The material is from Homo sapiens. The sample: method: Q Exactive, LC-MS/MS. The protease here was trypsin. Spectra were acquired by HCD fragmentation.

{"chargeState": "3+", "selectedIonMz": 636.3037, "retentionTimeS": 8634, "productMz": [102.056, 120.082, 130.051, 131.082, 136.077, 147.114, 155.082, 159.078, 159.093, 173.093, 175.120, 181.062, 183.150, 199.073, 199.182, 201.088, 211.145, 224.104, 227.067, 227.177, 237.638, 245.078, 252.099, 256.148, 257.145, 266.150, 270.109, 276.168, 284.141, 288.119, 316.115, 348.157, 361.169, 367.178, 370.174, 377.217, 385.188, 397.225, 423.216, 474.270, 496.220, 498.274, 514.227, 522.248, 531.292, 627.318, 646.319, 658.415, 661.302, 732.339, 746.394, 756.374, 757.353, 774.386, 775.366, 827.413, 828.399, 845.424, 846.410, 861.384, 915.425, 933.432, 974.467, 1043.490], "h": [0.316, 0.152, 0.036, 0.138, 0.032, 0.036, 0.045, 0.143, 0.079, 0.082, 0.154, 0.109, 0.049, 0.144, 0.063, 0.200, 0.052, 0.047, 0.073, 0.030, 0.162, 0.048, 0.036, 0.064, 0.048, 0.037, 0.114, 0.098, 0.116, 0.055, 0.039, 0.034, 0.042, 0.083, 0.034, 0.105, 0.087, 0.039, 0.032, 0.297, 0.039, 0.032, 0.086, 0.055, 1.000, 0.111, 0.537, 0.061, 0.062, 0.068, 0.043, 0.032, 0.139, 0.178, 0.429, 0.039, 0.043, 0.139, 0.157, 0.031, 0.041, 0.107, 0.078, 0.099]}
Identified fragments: 175.120 y1 +R; 276.168 y2 +T; 377.217 y3 +T; 474.270 y4 +P; 237.638 y4^2+; 531.292 y5 +G; 266.150 y5^2+; 646.319 y6 +D; 775.366 y7 +E; 933.432 y9 +SA; 211.145 b2 +LP; 397.225 b3 +W; 498.274 b4 +T; 627.318 b5 +E; 774.386 b6 +F; 845.424 b7 +A; 974.467 b8 +E; 257.145 y5-H2O^2+; 757.353 y7-H2O; 915.425 y9-H2O; 756.374 b6-H2O; 827.413 b7-H2O; 1043.490 b9-H2O; 183.150 a2; 746.394 a6; 131.082 internal SA-CO; 155.082 internal GP; 159.078 internal SA; 173.093 internal AE-CO; 201.088 internal AE; 227.067 internal ED-H2O; 245.078 internal ED; 256.148 internal PW-CO; 270.109 internal DGP; 284.141 internal PW; 288.119 internal AES; 316.115 internal AED; 348.157 internal EFA; 367.178 internal PWT-H2O; 385.188 internal PWT; 661.302 internal PWTEF; 732.339 internal PWTEFA; 102.056 imm E; 120.082 imm F; 159.093 imm W
Proposed peptide: LPWTEFAESAEDGPTTR 99%
Elemental formula: C84H123N21O30 | Calculated monoisotopic mass: 1905.8745 Da | Error: +7.8 ppm | Bonds covered: 14 of 16 | Organism: Homo sapiens | Observed mass: 1905.889 Da | Order not fixed by the main ion series: L1-P2, S9-A10